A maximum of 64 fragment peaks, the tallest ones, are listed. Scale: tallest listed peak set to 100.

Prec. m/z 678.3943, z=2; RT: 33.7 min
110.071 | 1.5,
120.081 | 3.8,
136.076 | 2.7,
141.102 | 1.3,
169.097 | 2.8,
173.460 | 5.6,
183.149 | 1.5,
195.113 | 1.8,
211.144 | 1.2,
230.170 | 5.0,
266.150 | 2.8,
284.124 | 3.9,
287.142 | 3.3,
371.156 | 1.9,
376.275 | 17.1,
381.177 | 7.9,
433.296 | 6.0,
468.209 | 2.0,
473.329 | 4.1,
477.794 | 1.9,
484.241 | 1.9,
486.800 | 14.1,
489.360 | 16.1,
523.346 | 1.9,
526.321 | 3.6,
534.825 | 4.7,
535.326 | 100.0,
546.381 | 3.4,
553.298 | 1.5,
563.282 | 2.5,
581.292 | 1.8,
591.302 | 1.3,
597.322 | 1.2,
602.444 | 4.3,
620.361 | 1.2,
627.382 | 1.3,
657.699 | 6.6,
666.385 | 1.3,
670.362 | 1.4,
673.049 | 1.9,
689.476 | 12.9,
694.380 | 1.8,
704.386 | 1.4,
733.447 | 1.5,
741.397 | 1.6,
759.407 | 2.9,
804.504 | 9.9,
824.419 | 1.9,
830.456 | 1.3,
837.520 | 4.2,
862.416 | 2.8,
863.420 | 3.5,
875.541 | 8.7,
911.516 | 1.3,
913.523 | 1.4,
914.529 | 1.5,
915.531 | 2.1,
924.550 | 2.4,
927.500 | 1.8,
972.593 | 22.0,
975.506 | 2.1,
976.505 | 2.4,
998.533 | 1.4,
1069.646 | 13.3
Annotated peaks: 376.275 y1 +K(tmt), 489.360 y2 +L, 602.444 y3 +L, 689.476 y4 +S, 804.504 y5 +D, 875.541 y6 +A, 972.593 y7 +P, 486.800 y7(2+), 1069.646 y8 +P, 535.326 y8(2+), 287.142 b2 +(ac)-MI, 477.794 y7-H2O(2+), 526.321 y8-H2O(2+), 141.102 internal-PA-CO, 169.097 internal-PA, 183.149 internal-IP-CO, 195.113 internal-PP, 211.144 internal-IP, 266.150 internal-PPA, 284.124 internal-PAD, 371.156 internal-PADS, 381.177 internal-PPAD, 468.209 internal-PPADS, 484.241 internal-PADSL, 581.292 internal-PPADSL, 597.322 internal-PADSLL, 230.170 tag ion
Candidate: (ac)-MIPPADSLLK(tmt)
Chance of being right: 0.99
Other contenders: -
Mods: acetylation on the N-terminus and a TMT 6/10/11-plex tag on K10; Molecular formula: C59[13C]4H107N12[15N]O17S; Precursor mass error: +0.5 ppm; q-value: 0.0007; Protein match: Axonemal dynein light intermediate polypeptide 1 (DNALI1, O14645); Neutral mass: 1354.774 Da

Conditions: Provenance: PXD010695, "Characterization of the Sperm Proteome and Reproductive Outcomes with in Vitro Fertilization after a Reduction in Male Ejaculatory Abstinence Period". The sample comes from Homo sapiens. The study asks why semen from a short ejaculatory abstinence gives better sperm quality and IVF outcomes. Normal men gave a semen sample after 3–7 days of abstinence and a second one after 1–3 hours, and sperm proteomes and protein lysine modifications were compared between the two abstinence periods. The enzyme used for digestion was trypsin. Spectra were recorded on Orbitrap Fusion using HCD fragmentation.